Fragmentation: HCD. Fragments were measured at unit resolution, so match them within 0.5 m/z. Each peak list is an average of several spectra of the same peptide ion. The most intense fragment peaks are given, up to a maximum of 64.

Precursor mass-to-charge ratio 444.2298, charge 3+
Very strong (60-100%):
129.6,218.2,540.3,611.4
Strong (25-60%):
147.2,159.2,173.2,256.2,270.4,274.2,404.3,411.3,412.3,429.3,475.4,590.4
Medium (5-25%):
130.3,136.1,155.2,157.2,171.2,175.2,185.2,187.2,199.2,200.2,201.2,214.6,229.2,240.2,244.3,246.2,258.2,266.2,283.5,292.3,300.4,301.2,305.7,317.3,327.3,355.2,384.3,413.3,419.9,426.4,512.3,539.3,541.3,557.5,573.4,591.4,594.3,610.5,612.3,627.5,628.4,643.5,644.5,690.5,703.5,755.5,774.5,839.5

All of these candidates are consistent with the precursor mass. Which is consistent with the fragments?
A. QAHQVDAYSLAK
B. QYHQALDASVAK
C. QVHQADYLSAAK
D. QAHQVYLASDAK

B = QYHQALDASVAK.

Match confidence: 0.99
Fragment ions: 136.1 = immonium Y, 147.2 = y1, 200.2 = y2-H2O, 201.2 = y2-NH3, 218.2 = y2, 274.2 = b2-H2O, 292.3 = b2, 317.3 = y3, 404.3 = y4, 411.3 = b3-H2O, 412.3 = b3-NH3, 413.3 = b3-NH3 isotope, 419.9 = b7-H2O 2+, 429.3 = b3, 475.4 = y5, 539.3 = b4-H2O, 540.3 = b4-NH3, 541.3 = b4-NH3 isotope, 557.5 = b10 2+, 573.4 = y6-NH3, 590.4 = y6, 591.4 = y6 isotope, 611.4 = b5-NH3, 612.3 = b5-NH3 isotope, 628.4 = b5, 703.5 = y7, 774.5 = y8